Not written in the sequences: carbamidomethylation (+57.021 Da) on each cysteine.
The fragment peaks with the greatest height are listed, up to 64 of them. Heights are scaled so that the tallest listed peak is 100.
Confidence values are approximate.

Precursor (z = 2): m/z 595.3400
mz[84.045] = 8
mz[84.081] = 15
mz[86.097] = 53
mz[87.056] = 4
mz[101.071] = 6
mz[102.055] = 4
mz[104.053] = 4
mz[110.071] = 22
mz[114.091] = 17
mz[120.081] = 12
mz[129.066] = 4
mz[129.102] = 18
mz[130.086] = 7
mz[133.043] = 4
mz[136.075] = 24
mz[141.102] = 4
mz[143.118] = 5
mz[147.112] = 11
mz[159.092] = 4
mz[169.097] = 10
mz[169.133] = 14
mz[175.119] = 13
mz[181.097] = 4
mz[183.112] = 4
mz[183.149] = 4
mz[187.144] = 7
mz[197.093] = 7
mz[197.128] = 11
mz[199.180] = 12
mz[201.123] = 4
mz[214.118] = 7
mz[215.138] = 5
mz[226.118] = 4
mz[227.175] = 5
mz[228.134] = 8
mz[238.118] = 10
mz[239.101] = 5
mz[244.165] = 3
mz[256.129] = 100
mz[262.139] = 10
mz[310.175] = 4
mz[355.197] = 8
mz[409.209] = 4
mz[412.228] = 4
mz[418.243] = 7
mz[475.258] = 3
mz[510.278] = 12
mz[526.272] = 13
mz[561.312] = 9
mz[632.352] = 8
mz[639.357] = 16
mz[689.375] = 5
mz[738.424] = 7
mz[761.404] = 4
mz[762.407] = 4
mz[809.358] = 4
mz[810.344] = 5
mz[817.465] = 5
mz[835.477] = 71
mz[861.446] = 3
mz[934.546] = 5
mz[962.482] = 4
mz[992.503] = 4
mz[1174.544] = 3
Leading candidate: [Acetyl]-VNVPVIGGHAGK
Confidence: 99%
Modifications: acetylation on the N-terminus; Precursor error: +3.3 ppm; Explained intensity: 66%; Taxon: Homo sapiens; Neutral mass: 1188.665 Da
Ions assigned: 147.112 y1 +K, 412.228 y4 +HAG, 526.272 y6 +GG, 639.357 y7 +I, 738.424 y8 +V, 835.477 y9 +P, 418.243 y9 2+, 934.546 y10 +V, 256.129 b2 +[Acetyl]-VN, 355.197 b3 +V, 129.102 y1-H2O, 130.086 y1-NH3, 238.118 b2-H2O, 239.101 b2-NH3, 114.091 a1, 228.134 a2, 101.071 int(AG-CO), 129.066 int(AG), 169.133 int(VP-CO), 197.128 int(VP), 214.118 int(NV), 561.312 int(PVIGGH), 84.081 imm K-NH3, 86.097 imm L/I, 87.056 imm N, 110.071 imm H

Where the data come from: Organism: Homo sapiens. Sample conditions: strain: OVISE; material: cultured cells; genotype: ARID1A mutant with tet-inducible wild-type ARID1A; treatment: doxycycline (ARID1A induction); dose: 1 µg/ml; time: 96 h; medium: RPMI 1640 with 10% fetal calf serum. Peptides were produced with trypsin as the protease. Precursor fragmentation: HCD.